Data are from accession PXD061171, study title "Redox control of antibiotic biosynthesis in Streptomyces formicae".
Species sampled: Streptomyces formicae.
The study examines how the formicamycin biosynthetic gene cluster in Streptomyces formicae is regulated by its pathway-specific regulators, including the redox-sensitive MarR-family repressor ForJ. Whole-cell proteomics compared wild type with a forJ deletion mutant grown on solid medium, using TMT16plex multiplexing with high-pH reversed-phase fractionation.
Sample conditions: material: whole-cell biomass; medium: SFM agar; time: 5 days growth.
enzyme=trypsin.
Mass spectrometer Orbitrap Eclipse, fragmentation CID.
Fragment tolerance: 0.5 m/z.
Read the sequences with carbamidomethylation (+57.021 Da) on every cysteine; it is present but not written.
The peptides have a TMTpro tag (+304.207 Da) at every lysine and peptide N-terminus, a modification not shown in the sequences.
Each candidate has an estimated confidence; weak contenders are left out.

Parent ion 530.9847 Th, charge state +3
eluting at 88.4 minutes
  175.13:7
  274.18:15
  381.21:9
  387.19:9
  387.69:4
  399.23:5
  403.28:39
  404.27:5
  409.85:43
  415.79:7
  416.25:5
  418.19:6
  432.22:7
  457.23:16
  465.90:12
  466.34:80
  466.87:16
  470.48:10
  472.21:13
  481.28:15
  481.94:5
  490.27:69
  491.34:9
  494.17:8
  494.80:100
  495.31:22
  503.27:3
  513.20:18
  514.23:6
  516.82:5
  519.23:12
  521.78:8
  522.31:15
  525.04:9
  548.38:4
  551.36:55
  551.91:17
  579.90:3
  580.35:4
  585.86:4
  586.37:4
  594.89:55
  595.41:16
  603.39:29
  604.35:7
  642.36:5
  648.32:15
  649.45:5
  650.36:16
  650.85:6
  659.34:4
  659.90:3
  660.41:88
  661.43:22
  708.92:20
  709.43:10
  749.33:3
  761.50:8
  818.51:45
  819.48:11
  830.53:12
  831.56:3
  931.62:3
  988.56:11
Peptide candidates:
* LTELGLGLSEVR - very high
Mods: only the fixed ones
Elemental formula: C64[13C]7H124N16[15N]2O22
Calculated mass: 1589.9313 Da
Precursor error: +0.6 ppm
Bonds covered: 11 of 11
Order taken from the database: none
Peaks accounted for:
  175.13:7 y1
  274.18:15 y2
  381.21:9 n/a
  387.19:9 y7²⁺
  387.69:4 n/a
  399.23:5 n/a
  403.28:39 y3
  404.27:5 y3 13C
  409.85:43 b5²⁺
  415.79:7 y8²⁺
  416.25:5 n/a
  418.19:6 b1
  432.22:7 n/a
  457.23:16 n/a
  465.90:12 n/a
  466.34:80 b6²⁺
  466.87:16 n/a
  470.48:10 n/a
  472.21:13 y9²⁺ or y4-H2O
  481.28:15 n/a
  481.94:5 n/a
  490.27:69 y4
  491.34:9 n/a
  494.17:8 n/a
  494.80:100 b7²⁺
  495.31:22 n/a
  503.27:3 n/a
  513.20:18 n/a
  514.23:6 n/a
  516.82:5 n/a
  519.23:12 b2
  521.78:8 n/a
  522.31:15 n/a
  525.04:9 precursor-H2O³⁺
  548.38:4 n/a
  551.36:55 b8²⁺
  551.91:17 n/a
  579.90:3 n/a
  580.35:4 n/a
  585.86:4 b9-H2O²⁺
  586.37:4 n/a
  594.89:55 b9²⁺
  595.41:16 n/a
  603.39:29 y5
  604.35:7 y5 13C
  642.36:5 y6-H2O
  648.32:15 b3
  649.45:5 b3 13C
  650.36:16 b10-H2O²⁺
  650.85:6 n/a
  659.34:4 b10²⁺
  659.90:3 n/a
  660.41:88 y6
  661.43:22 y6 13C
  708.92:20 b11²⁺
  709.43:10 n/a
  749.33:3 n/a
  761.50:8 b4
  818.51:45 b5
  819.48:11 b5 13C
  830.53:12 y8
  831.56:3 y8 13C
  931.62:3 b6
  988.56:11 b7